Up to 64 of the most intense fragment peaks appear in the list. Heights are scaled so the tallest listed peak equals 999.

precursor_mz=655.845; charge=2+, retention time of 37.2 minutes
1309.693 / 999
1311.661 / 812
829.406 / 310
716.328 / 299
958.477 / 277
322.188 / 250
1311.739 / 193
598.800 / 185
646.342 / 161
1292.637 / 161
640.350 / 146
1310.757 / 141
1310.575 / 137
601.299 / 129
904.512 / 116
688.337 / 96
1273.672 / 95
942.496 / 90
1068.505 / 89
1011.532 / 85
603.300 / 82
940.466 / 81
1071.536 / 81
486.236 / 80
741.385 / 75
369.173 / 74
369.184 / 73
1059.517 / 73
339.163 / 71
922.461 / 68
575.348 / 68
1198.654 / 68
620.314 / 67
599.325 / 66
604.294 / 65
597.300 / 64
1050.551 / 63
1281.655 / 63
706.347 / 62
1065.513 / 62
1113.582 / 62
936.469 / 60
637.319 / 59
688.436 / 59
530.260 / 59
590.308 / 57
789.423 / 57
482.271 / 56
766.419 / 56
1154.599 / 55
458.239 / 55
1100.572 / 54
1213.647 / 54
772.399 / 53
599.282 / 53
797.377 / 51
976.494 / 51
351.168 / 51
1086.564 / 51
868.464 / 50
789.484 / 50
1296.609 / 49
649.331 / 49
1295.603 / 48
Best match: [-17.0265]-QKEIIDAYYGK 90%
Elemental formula: C61H91N13O19 | Theoretical neutral mass: 1309.6554 Da | Share of listed intensity explained: 15% | Measured neutral mass: 1309.675 Da | Order not fixed by the main ion series: Q1-K2, Y8-K11
Fragment assignments:
* 530.26 = y4
* 601.30 = y5
* 716.33 = y6
* 829.41 = y7
* 942.50 = y8
* 1071.54 = y9
* 369.17 = b3
* 351.17 = b3-H2O

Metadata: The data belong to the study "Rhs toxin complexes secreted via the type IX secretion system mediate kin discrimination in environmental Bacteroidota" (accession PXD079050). Sample organism: Chryseobacterium nematophagum. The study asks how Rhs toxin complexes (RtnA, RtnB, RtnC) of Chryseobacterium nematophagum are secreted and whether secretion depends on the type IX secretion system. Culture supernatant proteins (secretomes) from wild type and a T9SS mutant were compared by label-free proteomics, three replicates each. The sample: material: culture supernatant (secreted proteins); time: overnight culture; extract: TCA precipitation. Proteins were cut into peptides with trypsin. Mass spectrometer: timsTOF HT.